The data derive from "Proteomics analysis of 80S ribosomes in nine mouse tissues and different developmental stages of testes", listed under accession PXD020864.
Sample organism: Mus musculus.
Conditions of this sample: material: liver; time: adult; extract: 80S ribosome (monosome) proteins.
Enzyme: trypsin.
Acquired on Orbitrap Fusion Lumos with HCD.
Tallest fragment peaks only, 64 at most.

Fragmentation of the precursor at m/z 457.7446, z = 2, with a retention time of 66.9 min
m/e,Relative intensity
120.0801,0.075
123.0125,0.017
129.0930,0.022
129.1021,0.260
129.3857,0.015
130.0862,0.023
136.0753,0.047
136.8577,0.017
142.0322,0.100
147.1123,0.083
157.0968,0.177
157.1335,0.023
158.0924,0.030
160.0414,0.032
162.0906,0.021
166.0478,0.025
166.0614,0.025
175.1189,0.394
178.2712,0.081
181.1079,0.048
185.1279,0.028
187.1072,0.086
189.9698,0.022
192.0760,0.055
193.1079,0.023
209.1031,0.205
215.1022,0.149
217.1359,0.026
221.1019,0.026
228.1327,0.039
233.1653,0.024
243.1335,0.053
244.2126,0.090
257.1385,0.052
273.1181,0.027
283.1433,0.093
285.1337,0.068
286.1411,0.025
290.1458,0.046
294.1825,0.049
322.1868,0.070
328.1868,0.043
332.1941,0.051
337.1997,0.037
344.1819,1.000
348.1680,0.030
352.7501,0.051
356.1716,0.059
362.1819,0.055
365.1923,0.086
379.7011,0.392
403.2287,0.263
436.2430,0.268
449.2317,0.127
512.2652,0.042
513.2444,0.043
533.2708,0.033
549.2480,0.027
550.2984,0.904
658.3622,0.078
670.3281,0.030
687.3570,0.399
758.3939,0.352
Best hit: [Carbamyl]-IAHFLDR, probability 85%; else other, probability 15%
Molecular formula: C41H63N13O11 | Theoretical neutral mass: 913.4770 Da | Precursor mass error: -2.6 ppm | Backbone bonds with an ion: 6 of 6 | Source protein: Eukaryotic translation initiation factor 3 subunit E (Eif3e, P60229) | Species: Mus musculus | Measured neutral mass: 913.475 Da
What each peak is:
120.0801	imm. F
129.1021	a1
157.0968	b1
158.0924	y1-NH3
175.1189	y1
181.1079	int. AH-CO
209.1031	int. AH
228.1327	b2
257.1385	int. HF-CO
273.1181	y2-NH3
285.1337	int. HF
290.1458	y2
337.1997	a3
344.1819	y5²⁺
356.1716	int. AHF
365.1923	b3
379.7011	y6²⁺
403.2287	y3
449.2317	p-NH3²⁺
512.2652	b4
513.2444	int. HFLD
533.2708	y4-NH3
550.2984	y4
670.3281	y5-NH3
687.3570	y5
758.3939	y6